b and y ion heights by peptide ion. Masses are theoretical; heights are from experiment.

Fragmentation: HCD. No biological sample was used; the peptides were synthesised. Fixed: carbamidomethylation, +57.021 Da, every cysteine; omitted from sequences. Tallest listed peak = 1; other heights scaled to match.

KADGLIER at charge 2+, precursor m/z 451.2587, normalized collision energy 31
175.119, 0.798 "y(1)"
200.139, 0.067 "b(2)"
265.668, 0.044 "y(4) 2+"
294.179, 0.063 "y(5) 2+"
304.162, 0.250 "y(2)"
315.166, 0.042 "b(3)"
372.188, 0.248 "b(4)"
417.246, 0.673 "y(3)"
485.272, 0.098 "b(5)"
530.330, 1.000 "y(4)"
598.356, 0.048 "b(6)"
702.378, 0.004 "y(6)"

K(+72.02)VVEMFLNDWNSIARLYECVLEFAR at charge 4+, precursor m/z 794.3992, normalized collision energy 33
175.119, 1.000 "y(1)"
300.192, 0.271 "b(2)"
399.260, 0.069 "b(3)"
522.267, 0.115 "y(4)"
528.303, 0.065 "b(4)"
635.351, 0.166 "y(5)"
667.826, 0.107 "b(10) 2+"
676.344, 0.058 "y(16) 3+"
724.848, 0.383 "b(11) 2+"
734.420, 0.061 "y(6)"
824.906, 0.068 "b(13) 2+"
1448.688, 0.137 "b(11)"

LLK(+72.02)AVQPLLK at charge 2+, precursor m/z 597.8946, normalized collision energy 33
147.113, 0.229 "y(1)"
227.175, 0.199 "b(2)"
260.197, 0.148 "y(2)"
363.231, 0.015 "b(6) 2+"
373.281, 0.026 "y(3)"
427.292, 0.279 "b(3)"
470.334, 0.983 "y(4)"
484.811, 0.218 "y(8) 2+"
498.329, 0.074 "b(4)"
541.353, 0.080 "y(9) 2+"
597.397, 0.033 "b(5)"
598.392, 0.156 "y(5)"
697.461, 0.394 "y(6)"
725.456, 0.035 "b(6)"
768.498, 1.000 "y(7)"
822.508, 0.054 "b(7)"
968.614, 0.729 "y(8)"
1081.698, 0.056 "y(9)"

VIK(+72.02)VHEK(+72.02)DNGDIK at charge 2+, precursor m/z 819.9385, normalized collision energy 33
147.113, 0.635 "y(1)"
213.160, 0.111 "b(2)"
260.197, 0.636 "y(2)"
331.161, 0.153 "y(6) 2+"
413.276, 1.000 "b(3)"
432.245, 0.053 "y(4)"
512.344, 0.097 "b(4)"
546.288, 0.275 "y(5)"
547.298, 0.039 "b(8) 2+"
564.270, 0.243 "y(9) 2+"
613.804, 0.095 "y(10) 2+"
649.403, 0.208 "b(5)"
661.315, 0.137 "y(6)"
713.862, 0.327 "y(11) 2+"
770.404, 0.129 "y(12) 2+"
778.446, 0.198 "b(6)"
861.431, 0.287 "y(7)"
978.562, 0.139 "b(7)"
990.474, 0.362 "y(8)"
1093.589, 0.145 "b(8)"
1127.533, 0.799 "y(9)"
1226.601, 0.489 "y(10)"
1379.680, 0.492 "b(11)"
1426.717, 0.238 "y(11)"
1492.764, 0.050 "b(12)"